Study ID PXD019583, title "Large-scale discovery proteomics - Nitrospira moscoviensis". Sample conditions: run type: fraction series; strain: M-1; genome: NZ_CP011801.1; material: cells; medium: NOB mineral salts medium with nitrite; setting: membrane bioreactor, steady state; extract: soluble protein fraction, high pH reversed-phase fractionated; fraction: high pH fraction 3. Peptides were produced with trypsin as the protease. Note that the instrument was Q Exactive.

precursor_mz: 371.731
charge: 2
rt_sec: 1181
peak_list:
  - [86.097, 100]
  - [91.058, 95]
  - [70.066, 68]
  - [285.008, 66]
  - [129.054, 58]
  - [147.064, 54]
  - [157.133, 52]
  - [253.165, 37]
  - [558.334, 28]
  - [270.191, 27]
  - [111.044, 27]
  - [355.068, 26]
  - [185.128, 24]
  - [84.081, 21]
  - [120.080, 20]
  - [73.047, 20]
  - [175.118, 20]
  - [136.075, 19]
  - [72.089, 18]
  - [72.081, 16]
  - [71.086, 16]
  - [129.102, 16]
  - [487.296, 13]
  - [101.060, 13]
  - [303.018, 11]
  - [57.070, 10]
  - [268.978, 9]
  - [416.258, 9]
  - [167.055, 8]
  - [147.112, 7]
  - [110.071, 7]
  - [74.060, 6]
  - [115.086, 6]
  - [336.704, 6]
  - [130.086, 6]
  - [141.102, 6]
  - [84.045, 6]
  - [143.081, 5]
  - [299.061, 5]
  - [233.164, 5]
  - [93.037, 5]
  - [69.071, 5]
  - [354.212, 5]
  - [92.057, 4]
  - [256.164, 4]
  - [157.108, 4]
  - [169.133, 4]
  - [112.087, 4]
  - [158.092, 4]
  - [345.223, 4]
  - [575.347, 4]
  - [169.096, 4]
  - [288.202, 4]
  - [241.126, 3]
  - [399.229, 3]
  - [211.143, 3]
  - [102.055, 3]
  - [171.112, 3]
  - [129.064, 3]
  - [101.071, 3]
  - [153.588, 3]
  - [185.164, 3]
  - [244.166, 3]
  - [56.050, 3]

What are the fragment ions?
86.10 is immonium L/I; 112.09 is immonium R-NH3; 157.11 is y1-H2O; 157.13 is a2; 158.09 is y1-NH3; 175.12 is y1; 185.13 is b2; 256.16 is b3; 270.19 is y2-H2O; 288.20 is y2; 345.22 is y3; 399.23 is y4-NH3; 416.26 is y4; 487.30 is y5; 558.33 is y6

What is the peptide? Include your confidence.
ALAAAGLR (confidence 99%)

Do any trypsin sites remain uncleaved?
Count: 0.